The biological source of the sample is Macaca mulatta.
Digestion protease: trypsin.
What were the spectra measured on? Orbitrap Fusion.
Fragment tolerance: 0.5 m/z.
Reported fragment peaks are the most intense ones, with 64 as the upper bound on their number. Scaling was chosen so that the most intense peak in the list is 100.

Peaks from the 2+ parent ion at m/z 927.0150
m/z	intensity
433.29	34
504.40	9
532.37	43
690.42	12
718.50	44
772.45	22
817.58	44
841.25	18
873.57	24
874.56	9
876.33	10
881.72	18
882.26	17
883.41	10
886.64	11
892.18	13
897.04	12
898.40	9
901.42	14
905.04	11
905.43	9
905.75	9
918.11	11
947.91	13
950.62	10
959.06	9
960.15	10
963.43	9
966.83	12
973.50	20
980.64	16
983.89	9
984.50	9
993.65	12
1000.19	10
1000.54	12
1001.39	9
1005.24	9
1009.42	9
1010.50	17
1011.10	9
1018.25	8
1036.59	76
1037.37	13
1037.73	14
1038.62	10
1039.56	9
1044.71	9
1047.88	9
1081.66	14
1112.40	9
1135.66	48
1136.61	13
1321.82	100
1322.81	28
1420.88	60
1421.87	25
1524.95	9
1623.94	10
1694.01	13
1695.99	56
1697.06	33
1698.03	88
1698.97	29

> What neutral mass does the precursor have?
(m/z − 1.00728) × 2 = 1852.015 Da.

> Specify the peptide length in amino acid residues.
Residue count: 14.

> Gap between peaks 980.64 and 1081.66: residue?
The spacing comes out at 101.02. That corresponds to threonine (T), residue mass 101.05.

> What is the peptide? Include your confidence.
[+304.2071]-QVWVYTGSSVLGPR
Reliability: 99%
Other contenders: nothing close

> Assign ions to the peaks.
b1 (433.29), a2 (504.40), b2 (532.37), a3 (690.42), b3 (718.50), y8 (772.45), b4 (817.58), y9 (873.57), y9 isotope (874.56), p-H2O^2 (918.11), b5 (980.64), y10 (1036.59), b6 (1081.66), y11 (1135.66), y11 isotope (1136.61), y12 (1321.82), y12 isotope (1322.81), y13 (1420.88), y13 isotope (1421.87), b11 (1524.95)